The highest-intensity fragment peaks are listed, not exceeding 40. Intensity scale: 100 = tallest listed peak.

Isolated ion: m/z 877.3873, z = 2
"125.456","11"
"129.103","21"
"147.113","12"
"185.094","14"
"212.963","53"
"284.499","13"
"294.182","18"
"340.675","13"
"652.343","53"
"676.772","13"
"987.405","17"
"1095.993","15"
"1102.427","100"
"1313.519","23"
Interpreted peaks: [(147.113, "y1"), (294.182, "y2"), (652.343, "y5"), (987.405, "b9"), (1102.427, "b10"), (1313.519, "b12"), (129.103, "y1-H2O")]
Hits:
#1 EEAAADREDDPNFFK (confidence 0.90)
Molecular formula: C75H108N20O29
Share of listed intensity explained: 65%
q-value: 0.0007
Protein match: Glutamate dehydrogenase isoform I (Q9TQQ9)
Protein positions: 1-15
Observed mass: 1752.760 Da
Order taken from the database: E1-D9, P11-N12

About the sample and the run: The origin of the sample is Bos taurus. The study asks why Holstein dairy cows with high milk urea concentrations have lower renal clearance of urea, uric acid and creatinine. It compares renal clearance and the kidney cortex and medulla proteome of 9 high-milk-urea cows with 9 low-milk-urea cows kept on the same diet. Sample conditions: strain: German Holstein; material: kidney cortex and medulla; medium: total mixed ration, 15% crude protein. The peptides result from digestion with trypsin. Acquisition instrument: Q Exactive HF.